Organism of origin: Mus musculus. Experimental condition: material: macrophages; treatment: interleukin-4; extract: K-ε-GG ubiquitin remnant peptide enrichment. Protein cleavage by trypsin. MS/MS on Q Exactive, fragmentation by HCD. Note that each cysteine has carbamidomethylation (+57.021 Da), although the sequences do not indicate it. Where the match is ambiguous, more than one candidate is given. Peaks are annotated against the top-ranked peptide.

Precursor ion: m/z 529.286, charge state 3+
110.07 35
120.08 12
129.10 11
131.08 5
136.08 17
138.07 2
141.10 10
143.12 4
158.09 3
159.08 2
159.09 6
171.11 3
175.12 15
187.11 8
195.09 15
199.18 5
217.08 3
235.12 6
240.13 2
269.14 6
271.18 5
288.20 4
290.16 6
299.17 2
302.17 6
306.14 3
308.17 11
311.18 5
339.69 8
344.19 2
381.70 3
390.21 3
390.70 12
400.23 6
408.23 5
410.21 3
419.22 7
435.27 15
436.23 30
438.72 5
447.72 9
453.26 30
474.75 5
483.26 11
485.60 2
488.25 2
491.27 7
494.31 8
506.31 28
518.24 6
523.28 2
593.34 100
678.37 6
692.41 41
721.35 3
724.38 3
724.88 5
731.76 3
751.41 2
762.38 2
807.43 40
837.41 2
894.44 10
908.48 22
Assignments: imm. H (110.07), imm. F (120.08), int(SA-CO) (131.08), int(GL-CO) (143.12), y1-NH3+ (158.09), int(SA) (159.08), int(GL) (171.11), y1+ (175.12), int(VS) (187.11), b2+ (195.09), int(TD) (217.08), y2-NH3+ (271.18), y2+ (288.20), b3-H2O+ (290.16), int(GLQ) (299.17), int(SAF) (306.14), b3+ (308.17), b5++ (339.69), int(K(gg)T) (344.19), b6-NH3++ (381.70), b6++ (390.21), a4+ (408.23), y3+ (435.27), b4+ (436.23), b7-H2O++ (438.72), b7++ (447.72), b8-H2O++ (488.25), y4+ (506.31), prec-H2O+++ (523.28), y5+ (593.34), b5+ (678.37), y6+ (692.41), y7+ (807.43), b7+ (894.44), y8+ (908.48)
Best match: HGLQK(gg)TDVSAFLR
Estimated confidence: 0.99
From protein: NACHT, LRR and PYD domains-containing protein 3 (Nlrp3, Q8R4B8); Location: 488-500; Observed mass: 1584.836 Da